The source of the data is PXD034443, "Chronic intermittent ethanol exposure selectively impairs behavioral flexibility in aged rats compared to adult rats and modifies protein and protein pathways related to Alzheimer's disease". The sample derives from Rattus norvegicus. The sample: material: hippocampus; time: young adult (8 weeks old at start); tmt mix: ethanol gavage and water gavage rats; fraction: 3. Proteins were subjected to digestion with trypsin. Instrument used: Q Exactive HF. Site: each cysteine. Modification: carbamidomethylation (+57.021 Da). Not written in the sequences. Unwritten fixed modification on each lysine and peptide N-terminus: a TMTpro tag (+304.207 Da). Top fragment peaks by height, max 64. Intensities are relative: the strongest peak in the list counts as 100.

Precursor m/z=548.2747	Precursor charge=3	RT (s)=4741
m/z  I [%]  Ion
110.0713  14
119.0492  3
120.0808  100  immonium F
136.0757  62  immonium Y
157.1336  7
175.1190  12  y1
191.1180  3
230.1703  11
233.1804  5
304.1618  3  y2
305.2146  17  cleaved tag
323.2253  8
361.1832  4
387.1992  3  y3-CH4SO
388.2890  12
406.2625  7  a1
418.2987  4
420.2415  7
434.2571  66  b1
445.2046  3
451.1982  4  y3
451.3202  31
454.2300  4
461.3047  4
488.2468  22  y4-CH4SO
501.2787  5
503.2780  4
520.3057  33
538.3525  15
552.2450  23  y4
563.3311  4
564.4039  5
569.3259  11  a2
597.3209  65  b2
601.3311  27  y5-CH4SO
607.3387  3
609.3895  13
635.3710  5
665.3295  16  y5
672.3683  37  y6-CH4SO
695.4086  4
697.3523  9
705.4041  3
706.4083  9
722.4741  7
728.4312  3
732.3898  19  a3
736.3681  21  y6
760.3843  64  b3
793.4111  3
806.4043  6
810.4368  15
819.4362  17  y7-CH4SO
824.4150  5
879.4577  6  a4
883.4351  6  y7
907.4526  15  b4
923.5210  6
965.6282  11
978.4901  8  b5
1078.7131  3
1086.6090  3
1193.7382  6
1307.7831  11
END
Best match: EYYFAITM[Oxidation]ER - 99%
Modified residues: oxidation on M8
Elemental formula: C69[13C]7H112N14[15N]2O22S
Precursor error: -0.6 ppm
Matched intensity: 67%
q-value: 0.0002
Observed mass: 1641.802 Da
Order not fixed by the main ion series: none
Another precursor seems to contribute: AGSSESIAAFIQR, 3+, precursor 547.64. Ions: b3 520.3057, y4 563.3311, b4 607.3387, y6 705.4041